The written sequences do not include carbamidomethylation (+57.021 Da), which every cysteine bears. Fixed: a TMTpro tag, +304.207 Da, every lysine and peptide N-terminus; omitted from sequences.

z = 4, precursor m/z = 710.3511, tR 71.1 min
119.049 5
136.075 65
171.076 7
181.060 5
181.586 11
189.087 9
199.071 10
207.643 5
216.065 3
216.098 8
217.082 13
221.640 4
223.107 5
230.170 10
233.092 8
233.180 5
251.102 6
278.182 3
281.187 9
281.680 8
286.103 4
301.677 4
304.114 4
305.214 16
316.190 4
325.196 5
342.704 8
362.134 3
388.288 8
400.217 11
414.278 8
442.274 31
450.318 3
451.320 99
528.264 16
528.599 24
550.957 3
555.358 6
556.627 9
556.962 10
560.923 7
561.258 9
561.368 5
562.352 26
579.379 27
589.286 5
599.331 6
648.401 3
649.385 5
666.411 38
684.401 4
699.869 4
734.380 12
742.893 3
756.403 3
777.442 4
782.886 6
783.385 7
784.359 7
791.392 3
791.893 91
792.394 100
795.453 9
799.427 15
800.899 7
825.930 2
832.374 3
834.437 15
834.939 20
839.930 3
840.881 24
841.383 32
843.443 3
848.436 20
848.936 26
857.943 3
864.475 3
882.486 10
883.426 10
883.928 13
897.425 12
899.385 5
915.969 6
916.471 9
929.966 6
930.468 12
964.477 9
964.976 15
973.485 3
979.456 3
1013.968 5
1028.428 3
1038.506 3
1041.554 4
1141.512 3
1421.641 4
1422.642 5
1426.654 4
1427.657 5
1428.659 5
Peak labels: 136.075 = imm(Y), 189.087 = internal SE-CO, 199.071 = internal SE-H2O, 216.098 = internal SQ, 217.082 = internal SE, 221.640 = b1 2+, 223.107 = internal YS-CO, 233.092 = internal YS-H2O, 251.102 = internal YS, 278.182 = b2 2+, 281.680 = y2-NH3 2+, 286.103 = internal SES-H2O, 304.114 = internal SES, 305.214 = intact tag, 325.196 = y3-NH3 2+, 342.704 = b3 2+, 400.217 = b4 2+, 414.278 = a1, 442.274 = b1, 451.320 = y1, 555.358 = b2, 560.923 = b11 3+, 561.258 = b11 3+ M+1, 561.368 = y2-H2O, 562.352 = y2-NH3, 579.379 = y2, 599.331 = b7 2+, 648.401 = y3-H2O, 649.385 = y3-NH3, 666.411 = y3, 684.401 = b3, 699.869 = b9 2+, 734.380 = b10-H3PO4 2+, 777.442 = y4-H2O, 791.893 = b11-H3PO4 2+, 792.394 = b11-H3PO4 2+ M+1, 795.453 = y4, 799.427 = b4, 832.374 = b11-NH3 2+, 840.881 = b11 2+, 841.383 = b11 2+ M+1, 848.436 = b12-H3PO4 2+, 848.936 = b12-H3PO4 2+ M+1, 864.475 = y5-H2O, 882.486 = y5, 897.425 = b12 2+, 929.966 = b13-H3PO4 2+, 930.468 = b13-H3PO4 2+ M+1, 973.485 = b14-H3PO4 2+, 1041.554 = b6, 1422.642 = y9-H2O
Shortlist:
  HLEDLERSNS[Phospho]DIYSESQK [95%]
  HLEDLERS[Phospho]NSDIYSESQK [5%]
Mods: phosphorylation on S10 | Chemical formula: C105[13C]14H191N28[15N]4O45P | Calculated monoisotopic mass: 2837.3730 Da | Precursor error: +0.8 ppm | Explained intensity: 72% | Bond coverage: 14 of 17 | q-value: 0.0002 | Protein's organism: Plasmodium falciparum | Measured neutral mass: 2837.375 Da | Order taken from the database: L5-E6, S8-N9, S10-D11

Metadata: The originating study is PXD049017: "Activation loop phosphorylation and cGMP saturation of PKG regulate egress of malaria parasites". Organism of origin: Plasmodium falciparum 3D7. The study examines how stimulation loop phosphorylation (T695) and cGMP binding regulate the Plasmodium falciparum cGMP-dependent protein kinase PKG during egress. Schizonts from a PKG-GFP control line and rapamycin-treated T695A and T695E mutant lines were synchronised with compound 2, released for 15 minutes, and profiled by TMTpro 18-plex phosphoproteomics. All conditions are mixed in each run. Conditions of this sample: strain: 3D7; material: schizonts; treatment: compound 2 for 2 h then washout for 15 min; extract: phosphopeptides (SMOAC TiO2 and Fe-NTA), high pH reversed-phase fraction; tmt mix: PKG-GFP control, pkg T695A and pkg T695E lines (rapamycin treated), 3 biological x 2 technical replicates; fraction: 4. Digestion: trypsin. MS instrument: Orbitrap Eclipse | fragmentation: HCD.